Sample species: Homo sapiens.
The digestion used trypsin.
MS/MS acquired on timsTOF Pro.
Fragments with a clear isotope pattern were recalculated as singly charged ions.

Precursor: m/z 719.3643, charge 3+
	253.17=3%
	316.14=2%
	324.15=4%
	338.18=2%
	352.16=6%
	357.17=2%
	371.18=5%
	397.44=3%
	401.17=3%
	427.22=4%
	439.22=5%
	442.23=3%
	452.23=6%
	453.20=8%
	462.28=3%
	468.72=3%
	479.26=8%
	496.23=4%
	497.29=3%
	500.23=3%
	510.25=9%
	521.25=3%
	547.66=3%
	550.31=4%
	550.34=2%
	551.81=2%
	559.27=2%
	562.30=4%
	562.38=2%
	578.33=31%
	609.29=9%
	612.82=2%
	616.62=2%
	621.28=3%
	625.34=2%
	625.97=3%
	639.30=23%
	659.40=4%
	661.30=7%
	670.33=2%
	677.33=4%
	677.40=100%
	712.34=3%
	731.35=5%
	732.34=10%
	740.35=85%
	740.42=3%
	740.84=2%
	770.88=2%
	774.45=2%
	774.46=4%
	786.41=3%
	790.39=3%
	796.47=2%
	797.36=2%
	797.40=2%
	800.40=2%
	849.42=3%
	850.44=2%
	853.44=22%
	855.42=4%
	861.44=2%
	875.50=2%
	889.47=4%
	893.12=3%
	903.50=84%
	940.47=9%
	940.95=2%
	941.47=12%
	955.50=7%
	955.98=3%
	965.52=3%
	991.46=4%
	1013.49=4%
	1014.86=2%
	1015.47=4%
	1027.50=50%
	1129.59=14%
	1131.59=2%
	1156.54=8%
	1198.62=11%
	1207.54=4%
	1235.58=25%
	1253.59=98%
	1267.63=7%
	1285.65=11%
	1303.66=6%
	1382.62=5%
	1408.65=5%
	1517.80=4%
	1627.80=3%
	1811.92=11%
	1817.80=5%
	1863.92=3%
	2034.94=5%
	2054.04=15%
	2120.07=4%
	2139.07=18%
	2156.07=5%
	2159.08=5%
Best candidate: IIDHVVPEPESSLTEAYEK
Estimated confidence: near certain, 99%
Alternative assignments: -
Mods: none
Elemental formula: C96H150N22O34
Calculated mass: 2155.0685 Da
Precursor mass error: +1.2 ppm
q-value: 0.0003
Protein match: Dihydropyrimidinase-related protein 3 (DPYSL3, Q14195)
Position in protein: 104-122
Species: Homo sapiens
Cleavage: one end was not made by the enzyme
Fragment matches: {"b6": 677.40, "y11": 1253.59, "y6": 740.35, "b8": 903.50, "y9": 1027.50, "b5": 578.33, "y11-H2O": 1235.58, "y5": 639.30, "y7": 853.44, "b10": 1129.59, "b11-H2O": 1198.62, "b12-H2O": 1285.65, "y4": 510.25, "y8": 940.47, "b4": 479.26, "internal PEPE": 453.20, "y10": 1156.54, "internal DHV": 352.16, "b12": 1303.66, "y12": 1382.62, "y3": 439.22, "y13-H2O^2": 731.35, "precursor": 2156.07, "b6-H2O": 659.40, "y7^2": 427.22, "b14": 1517.80, "y18-NH3^2": 1013.49, "internal PESS": 401.17, "y5-H2O": 621.28, "b17^2": 940.95, "b7": 774.45, "a5": 550.34, "b16-H2O^2": 850.44, "a8": 875.50}